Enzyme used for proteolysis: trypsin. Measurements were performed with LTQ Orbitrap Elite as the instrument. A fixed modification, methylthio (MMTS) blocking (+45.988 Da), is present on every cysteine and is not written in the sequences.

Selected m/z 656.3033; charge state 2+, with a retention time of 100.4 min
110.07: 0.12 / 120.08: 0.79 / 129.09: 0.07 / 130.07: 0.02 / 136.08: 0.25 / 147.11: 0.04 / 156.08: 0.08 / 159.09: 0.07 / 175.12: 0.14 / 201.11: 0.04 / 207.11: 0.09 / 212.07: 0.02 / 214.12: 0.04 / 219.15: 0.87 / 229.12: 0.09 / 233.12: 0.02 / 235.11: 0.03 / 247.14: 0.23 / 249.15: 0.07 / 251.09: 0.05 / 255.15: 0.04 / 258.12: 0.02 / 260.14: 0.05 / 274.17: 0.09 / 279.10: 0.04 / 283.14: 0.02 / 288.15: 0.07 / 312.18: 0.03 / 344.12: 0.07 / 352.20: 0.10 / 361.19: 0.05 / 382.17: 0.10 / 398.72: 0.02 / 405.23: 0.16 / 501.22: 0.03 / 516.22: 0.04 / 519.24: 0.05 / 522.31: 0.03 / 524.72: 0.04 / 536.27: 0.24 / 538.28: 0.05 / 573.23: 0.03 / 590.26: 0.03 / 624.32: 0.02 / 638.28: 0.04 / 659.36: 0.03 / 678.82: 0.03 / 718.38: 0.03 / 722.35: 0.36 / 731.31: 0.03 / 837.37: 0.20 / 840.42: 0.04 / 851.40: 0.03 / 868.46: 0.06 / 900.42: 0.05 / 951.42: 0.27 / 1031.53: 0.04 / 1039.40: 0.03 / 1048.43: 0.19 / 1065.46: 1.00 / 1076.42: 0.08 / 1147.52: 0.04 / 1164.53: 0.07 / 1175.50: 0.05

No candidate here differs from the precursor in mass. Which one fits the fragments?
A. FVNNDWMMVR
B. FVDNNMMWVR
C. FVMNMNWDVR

FVNNDWMMVR, choice A.

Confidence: very strong
Matched peaks: imm F (120.08) | imm W (159.09) | y1 (175.12) | internal VN (214.12) | a2 (219.15) | b2 (247.14) | internal NND (344.12) | b3 (361.19) | y3 (405.23) | y4-NH3 (519.24) | y8-NH3++ (524.72) | y4 (536.27) | b5-NH3 (573.23) | b5 (590.26) | y5 (722.35) | y6 (837.37) | y7 (951.42) | y8-NH3 (1048.43) | y8 (1065.46) | y9 (1164.53)